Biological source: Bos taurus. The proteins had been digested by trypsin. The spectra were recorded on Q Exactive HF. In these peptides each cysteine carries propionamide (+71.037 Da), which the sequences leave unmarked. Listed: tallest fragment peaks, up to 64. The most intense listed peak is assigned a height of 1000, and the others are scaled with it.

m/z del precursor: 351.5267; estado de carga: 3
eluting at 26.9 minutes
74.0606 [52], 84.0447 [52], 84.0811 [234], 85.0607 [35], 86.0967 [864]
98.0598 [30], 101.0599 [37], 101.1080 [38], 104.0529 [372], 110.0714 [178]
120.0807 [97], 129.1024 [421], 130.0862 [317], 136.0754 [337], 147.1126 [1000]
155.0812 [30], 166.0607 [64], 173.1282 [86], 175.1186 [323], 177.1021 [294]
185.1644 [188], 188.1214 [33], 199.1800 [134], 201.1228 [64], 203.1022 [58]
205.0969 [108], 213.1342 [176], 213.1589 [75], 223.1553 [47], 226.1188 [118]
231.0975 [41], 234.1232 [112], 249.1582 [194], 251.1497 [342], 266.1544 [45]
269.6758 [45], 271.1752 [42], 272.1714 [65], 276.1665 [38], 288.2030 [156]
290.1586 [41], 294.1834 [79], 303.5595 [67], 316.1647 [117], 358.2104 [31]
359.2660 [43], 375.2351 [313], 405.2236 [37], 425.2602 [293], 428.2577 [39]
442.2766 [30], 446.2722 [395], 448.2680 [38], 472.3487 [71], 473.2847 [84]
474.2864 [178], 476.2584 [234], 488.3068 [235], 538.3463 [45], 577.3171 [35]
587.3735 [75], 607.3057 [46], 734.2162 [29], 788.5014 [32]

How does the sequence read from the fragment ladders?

With a charge of 3+, the precursor at m/z 351.5267 amounts to 1051.558 Da as a neutral molecule.

In the y series, reading runs from the C-terminus and begins at water plus a proton (19.018):
y1 175.1186: +156.1008 = R
y2 288.2030: +113.0844 = L/I
y3 375.2351: +87.0321 = S
y4 446.2722: +71.0371 = A
y5 577.3171: +131.0449 = M
What remains between the final y ion and the whole peptide (MH+)? 475.25 = an unassigned stretch

b fragments, read from the N-terminus, starting with one proton (1.007):
b2 251.1497: +250.1424 = maybe H + L/I; order not shown
b4 405.2236: +154.0739 = maybe G + P; order not shown
b5 476.2584: +71.0348 = A
b6 607.3057: +131.0473 = M

These singly charged ions give only part of the sequence: <gap 250.1424><gap 154.0739>AMASLR. Read L as L or I.

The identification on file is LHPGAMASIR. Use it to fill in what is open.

The gap of 250.1424 is LH, calculated 250.143.
The gap of 154.0739 is PG, calculated 154.074.
Calculated mass 1051.560 Da; observed 1051.558 Da.

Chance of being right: 0.99
Matched peaks: immonium L/I at 86.0967, y4 at 446.2722, immonium M at 104.0529, b2 at 251.1497, y1 at 175.1186, y3 at 375.2351, b5 at 476.2584, immonium H at 110.0714, y2 at 288.2030, PGA internal at 226.1188, y6-NH3²⁺ at 316.1647, a2 at 223.1553, b6 at 607.3057, y2-NH3 at 271.1752, y4-H2O at 428.2577, a5 at 448.2680, b4 at 405.2236, y5 at 577.3171, y3²⁺ at 188.1214, y3-NH3 at 358.2104